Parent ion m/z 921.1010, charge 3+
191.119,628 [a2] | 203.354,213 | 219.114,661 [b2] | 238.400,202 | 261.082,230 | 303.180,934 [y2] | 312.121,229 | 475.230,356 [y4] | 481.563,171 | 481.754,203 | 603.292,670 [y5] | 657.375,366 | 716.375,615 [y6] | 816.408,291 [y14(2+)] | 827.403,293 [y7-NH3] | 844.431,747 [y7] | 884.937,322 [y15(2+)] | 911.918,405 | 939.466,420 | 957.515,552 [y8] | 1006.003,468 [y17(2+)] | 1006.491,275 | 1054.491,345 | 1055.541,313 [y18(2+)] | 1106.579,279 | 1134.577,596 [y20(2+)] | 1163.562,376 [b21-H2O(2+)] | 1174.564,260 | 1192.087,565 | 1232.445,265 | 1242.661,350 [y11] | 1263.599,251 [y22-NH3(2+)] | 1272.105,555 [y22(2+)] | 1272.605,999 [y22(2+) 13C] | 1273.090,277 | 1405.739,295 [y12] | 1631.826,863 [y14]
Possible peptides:
  FAC[Carboxymethyl]NGTVIEHPEYGEVIQLQGDQR (high, 99%)
Chemical formula: C119H181N33O41S; Theoretical neutral mass: 2760.2813 Da; Precursor error: -0.1 ppm; Share of listed intensity explained: 70%; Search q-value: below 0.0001; Stretches of unproven order: F1-A2, C3-N4, G5-T6, I8-E9, P11-E12, G14-V16, G21-D22, Q23-R24

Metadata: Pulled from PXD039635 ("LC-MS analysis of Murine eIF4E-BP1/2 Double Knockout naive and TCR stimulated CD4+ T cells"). Sample source (organism): Mus musculus. Sample details: material: CD4+ T cells. Cleavage enzyme: trypsin. Measurements were performed with Orbitrap Fusion as the instrument.